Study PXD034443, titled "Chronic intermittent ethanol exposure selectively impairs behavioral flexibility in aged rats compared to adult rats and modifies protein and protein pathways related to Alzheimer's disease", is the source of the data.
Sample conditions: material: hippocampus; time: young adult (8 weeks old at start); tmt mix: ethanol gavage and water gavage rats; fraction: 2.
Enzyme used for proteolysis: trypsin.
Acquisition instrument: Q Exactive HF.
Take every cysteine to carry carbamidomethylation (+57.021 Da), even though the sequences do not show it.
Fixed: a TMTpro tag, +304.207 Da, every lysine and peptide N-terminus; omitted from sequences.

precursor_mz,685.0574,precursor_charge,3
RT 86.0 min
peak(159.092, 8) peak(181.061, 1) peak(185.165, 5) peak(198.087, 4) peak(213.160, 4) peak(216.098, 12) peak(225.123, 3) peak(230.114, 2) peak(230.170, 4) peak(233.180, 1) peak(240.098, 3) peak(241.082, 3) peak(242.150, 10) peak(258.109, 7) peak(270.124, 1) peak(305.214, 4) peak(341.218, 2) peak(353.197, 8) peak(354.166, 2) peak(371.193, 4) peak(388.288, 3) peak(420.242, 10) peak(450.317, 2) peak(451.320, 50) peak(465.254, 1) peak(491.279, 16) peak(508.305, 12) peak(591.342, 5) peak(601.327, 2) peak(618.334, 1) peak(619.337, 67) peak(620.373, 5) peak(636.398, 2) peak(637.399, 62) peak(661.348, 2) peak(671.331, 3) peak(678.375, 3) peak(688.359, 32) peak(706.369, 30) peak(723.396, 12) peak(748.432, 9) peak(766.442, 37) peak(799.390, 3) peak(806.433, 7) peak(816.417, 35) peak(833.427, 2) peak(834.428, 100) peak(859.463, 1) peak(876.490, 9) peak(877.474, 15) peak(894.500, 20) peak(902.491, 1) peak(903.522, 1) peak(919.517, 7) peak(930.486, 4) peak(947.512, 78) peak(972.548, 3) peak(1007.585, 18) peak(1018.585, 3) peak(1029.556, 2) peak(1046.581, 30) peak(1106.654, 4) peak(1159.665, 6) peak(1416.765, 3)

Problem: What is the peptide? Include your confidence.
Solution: {"DAQSQLVLQEWK": "99%"}

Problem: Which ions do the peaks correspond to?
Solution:
834.428: b5+
947.512: b6+
619.337: b3+
637.399: y2+
451.320: y1+
766.442: y3+
816.417: b5-H2O+
688.359: b4-H2O+
1046.581: b7+
706.369: b4+
894.500: y4+
1007.585: y5+
491.279: b2+
877.474: y4-NH3+
216.098: internal QS
242.150: internal QL
420.242: b1+
876.490: y4-H2O+
748.432: y3-H2O+
159.092: imm. W
806.433: a5+
919.517: a6+
258.109: internal QE
1159.665: b8+
591.342: a3+
185.165: internal LV-CO
620.373: y2-NH3+
371.193: internal LQE
305.214: cleaved tag
930.486: b6-NH3+
198.087: internal QS-H2O
213.160: internal LV
1106.654: y6+
678.375: a4+
1416.765: b10+
1018.585: a7+
240.098: internal QE-H2O
341.218: internal QLV
230.114: internal QE-CO
601.327: b3-H2O+
1029.556: b7-NH3+